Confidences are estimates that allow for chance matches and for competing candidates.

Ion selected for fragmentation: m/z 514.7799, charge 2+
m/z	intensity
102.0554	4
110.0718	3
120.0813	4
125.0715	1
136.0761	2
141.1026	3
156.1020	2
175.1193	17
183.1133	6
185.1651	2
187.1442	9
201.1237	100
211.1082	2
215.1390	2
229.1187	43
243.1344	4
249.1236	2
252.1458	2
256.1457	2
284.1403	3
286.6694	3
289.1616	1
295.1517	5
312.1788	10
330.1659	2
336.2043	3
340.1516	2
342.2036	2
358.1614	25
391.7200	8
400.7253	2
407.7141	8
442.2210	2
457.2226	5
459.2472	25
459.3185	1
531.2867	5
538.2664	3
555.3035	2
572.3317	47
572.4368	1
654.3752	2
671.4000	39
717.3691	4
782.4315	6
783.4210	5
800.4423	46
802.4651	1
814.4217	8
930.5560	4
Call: DLEVLFHR (prob. 0.99)
Molecular formula: C47H73N13O13
Error: +0.2 ppm
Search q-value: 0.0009
Source protein: Lamin-B2 (LMNB2, P14732)
Location: 130-137
Protein's organism: Gallus gallus
Neutral mass: 1027.545 Da
Fragment assignments:
175.1193	y(1)
312.1788	y(2)
459.2472	y(3)
572.3317	y(4)
286.6694	y(4)^2
671.4000	y(5)
336.2043	y(5)^2
800.4423	y(6)
400.7253	y(6)^2
229.1187	b(2)
358.1614	b(3)
295.1517	y(2)-17
442.2210	y(3)-17
555.3035	y(4)-17
654.3752	y(5)-17
782.4315	y(6)-18
783.4210	y(6)-17
391.7200	y(6)-18^2
211.1082	b(2)-18
340.1516	b(3)-18
201.1237	a(2)
330.1659	a(3)
215.1390	int LE-28
243.1344	int LE
342.2036	int LEV
102.0554	imm E
110.0718	imm H
120.0813	imm F

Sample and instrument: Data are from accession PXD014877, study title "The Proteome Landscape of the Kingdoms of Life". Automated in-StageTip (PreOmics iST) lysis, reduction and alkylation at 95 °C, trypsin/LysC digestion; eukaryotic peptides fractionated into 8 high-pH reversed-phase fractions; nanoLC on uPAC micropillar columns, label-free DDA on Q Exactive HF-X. The sample: organism: Gallus gallus; fraction: high-pH fraction 7. Enzyme: trypsin. How were the ions fragmented? By HCD.